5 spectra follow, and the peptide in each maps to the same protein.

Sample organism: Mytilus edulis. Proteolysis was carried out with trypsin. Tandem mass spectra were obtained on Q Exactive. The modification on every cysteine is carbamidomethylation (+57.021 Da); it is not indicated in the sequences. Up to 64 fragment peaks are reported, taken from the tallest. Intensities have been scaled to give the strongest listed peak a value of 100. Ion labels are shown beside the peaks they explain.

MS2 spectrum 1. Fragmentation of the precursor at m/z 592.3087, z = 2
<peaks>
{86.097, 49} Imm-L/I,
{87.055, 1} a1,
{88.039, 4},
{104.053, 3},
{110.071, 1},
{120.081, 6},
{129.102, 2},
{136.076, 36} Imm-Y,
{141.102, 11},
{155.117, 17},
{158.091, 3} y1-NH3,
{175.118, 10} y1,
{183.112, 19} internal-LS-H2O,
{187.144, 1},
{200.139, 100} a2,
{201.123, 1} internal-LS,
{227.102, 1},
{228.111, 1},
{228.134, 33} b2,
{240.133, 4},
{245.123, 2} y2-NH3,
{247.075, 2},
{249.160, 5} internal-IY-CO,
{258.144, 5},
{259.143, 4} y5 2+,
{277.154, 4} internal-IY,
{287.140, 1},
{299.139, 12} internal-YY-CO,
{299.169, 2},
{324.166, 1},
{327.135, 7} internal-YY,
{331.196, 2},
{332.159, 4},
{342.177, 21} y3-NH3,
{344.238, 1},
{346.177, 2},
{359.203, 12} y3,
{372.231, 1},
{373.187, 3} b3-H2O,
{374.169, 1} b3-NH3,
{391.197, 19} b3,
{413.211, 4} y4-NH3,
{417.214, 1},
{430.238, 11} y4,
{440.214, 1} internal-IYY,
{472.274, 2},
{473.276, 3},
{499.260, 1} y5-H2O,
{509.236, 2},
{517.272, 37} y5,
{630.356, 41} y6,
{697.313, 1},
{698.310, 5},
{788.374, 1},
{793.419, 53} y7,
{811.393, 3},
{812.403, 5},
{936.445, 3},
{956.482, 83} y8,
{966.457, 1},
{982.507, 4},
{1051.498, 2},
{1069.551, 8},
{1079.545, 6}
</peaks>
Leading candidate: NIYYLSAPSR
Confidence: almost certain
Alternative assignments: none close

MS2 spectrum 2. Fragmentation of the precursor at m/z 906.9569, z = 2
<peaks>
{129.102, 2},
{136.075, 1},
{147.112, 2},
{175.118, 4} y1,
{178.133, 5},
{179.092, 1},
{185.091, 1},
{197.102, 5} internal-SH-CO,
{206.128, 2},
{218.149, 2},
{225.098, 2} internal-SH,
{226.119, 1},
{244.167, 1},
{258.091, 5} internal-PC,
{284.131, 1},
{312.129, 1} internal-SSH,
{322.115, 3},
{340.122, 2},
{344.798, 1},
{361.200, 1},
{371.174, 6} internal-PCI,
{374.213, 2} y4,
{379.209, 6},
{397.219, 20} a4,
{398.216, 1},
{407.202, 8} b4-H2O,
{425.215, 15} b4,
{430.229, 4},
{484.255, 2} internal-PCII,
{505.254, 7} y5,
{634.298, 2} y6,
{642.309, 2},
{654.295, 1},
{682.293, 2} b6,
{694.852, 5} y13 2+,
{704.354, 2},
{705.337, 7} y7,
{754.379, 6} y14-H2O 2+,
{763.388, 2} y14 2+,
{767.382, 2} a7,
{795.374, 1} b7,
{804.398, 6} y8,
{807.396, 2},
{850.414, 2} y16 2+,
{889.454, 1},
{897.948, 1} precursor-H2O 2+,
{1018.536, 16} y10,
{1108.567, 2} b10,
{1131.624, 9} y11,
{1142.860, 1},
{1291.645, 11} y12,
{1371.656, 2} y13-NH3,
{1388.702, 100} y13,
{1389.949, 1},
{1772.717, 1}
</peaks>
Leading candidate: LSSHPCIITVAEMGAAR
Confidence: almost certain
Alternative assignments: none close

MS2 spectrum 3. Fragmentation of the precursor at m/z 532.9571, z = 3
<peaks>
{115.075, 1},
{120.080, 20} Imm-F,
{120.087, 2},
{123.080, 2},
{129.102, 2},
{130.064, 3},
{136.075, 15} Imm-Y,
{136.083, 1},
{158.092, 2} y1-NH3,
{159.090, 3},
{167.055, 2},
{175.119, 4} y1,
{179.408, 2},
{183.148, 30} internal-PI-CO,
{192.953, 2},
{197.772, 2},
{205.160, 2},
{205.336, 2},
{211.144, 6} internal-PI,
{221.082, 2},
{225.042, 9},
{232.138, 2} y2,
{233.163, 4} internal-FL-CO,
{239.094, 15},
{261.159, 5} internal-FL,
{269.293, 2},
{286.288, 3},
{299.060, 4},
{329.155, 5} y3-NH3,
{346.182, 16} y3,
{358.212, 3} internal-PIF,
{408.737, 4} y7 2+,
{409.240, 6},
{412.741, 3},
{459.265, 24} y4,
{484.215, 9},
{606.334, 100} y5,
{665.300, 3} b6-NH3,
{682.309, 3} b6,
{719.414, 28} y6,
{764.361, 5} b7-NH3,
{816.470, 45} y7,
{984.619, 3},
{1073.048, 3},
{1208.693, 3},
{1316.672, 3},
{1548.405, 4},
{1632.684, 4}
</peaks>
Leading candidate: YSNFLGVPIFLNGR
Confidence: almost certain
Alternative assignments: none close

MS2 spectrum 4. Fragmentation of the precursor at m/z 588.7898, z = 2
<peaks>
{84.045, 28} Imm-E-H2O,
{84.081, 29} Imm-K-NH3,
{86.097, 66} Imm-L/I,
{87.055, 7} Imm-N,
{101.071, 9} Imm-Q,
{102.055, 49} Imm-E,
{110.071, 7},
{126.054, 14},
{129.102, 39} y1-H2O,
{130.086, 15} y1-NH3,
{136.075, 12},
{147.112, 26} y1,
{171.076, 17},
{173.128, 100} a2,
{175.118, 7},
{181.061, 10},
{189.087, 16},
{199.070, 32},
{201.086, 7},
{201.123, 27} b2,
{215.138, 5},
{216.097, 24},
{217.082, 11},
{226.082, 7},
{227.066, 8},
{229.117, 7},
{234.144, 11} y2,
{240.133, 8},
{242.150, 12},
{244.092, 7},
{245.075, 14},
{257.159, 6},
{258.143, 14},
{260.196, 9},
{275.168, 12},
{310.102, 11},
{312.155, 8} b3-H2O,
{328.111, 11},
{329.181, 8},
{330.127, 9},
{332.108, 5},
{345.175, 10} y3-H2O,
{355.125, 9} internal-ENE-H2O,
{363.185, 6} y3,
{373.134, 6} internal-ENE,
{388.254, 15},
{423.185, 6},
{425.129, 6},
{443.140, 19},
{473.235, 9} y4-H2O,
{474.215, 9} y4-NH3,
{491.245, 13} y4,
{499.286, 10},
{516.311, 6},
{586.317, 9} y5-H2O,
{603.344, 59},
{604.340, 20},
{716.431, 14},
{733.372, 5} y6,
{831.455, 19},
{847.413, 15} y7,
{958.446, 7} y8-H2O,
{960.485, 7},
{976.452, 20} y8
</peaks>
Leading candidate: SIENEIQESK
Confidence: almost certain
Alternative assignments: none close

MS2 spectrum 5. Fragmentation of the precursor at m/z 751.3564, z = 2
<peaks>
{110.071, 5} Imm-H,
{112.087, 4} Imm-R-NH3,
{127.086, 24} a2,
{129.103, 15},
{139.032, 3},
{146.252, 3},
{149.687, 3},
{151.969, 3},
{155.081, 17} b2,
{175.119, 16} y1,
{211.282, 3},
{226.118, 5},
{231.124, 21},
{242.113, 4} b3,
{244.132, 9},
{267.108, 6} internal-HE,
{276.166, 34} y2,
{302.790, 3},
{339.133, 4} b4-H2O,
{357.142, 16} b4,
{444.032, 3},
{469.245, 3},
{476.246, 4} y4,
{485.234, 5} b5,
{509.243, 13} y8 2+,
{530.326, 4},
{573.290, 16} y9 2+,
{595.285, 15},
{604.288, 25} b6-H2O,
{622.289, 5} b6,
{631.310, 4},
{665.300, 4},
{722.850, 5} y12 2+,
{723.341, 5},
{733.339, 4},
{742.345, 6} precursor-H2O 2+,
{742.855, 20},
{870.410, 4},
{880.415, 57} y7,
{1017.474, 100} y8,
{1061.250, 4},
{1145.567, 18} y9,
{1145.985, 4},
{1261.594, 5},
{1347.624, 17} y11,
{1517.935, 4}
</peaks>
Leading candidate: GPSDKHEFQAETR
Confidence: almost certain
Alternative assignments: none close

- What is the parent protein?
  TRAP1 (MEDL_12079, A0A8S3QNR0).

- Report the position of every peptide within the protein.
  GPSDKHEFQAETR (100-112), YSNFLGVPIFLNGR (298-311), NIYYLSAPSR (516-525), SIENEIQESK (569-578), LSSHPCIITVAEMGAAR (621-637).

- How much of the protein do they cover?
  Out of 733 residues, 64; that is 9%.